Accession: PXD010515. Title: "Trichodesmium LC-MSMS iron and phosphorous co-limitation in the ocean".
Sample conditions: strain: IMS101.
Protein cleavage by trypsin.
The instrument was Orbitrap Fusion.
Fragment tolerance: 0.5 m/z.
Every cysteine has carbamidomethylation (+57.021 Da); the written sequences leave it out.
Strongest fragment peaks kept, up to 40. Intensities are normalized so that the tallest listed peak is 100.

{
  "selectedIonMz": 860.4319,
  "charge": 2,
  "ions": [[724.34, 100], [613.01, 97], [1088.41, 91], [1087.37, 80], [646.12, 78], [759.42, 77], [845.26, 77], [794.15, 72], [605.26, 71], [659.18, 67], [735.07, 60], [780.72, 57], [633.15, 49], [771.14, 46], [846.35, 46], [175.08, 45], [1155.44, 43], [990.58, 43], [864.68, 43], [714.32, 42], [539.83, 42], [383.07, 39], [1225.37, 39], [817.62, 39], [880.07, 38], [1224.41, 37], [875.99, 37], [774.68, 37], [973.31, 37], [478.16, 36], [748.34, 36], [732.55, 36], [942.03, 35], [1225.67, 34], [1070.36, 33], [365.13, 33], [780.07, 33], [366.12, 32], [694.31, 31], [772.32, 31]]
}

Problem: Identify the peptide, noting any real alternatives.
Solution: [Gln->pyro-Glu]-QAISLHNQWGNAIER
Posterior probability: 0.99

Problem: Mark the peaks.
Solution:
175.08  y1
383.07  b4
478.16  b5-H2O
633.15  b6
659.18  y6
845.26  y7
846.35  y7 iso1
973.31  y8
1087.37  y9
1224.41  y10

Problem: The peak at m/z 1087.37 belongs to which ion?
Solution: The ion y9 accounts for m/z 1087.37: the last 9 residues (NQWGNAIER), charge 1+.

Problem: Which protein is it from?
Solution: Aminotransferase, class V (Tery_0185, Q119Z8), residues 287 to 301.

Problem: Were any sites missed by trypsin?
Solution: Zero missed sites.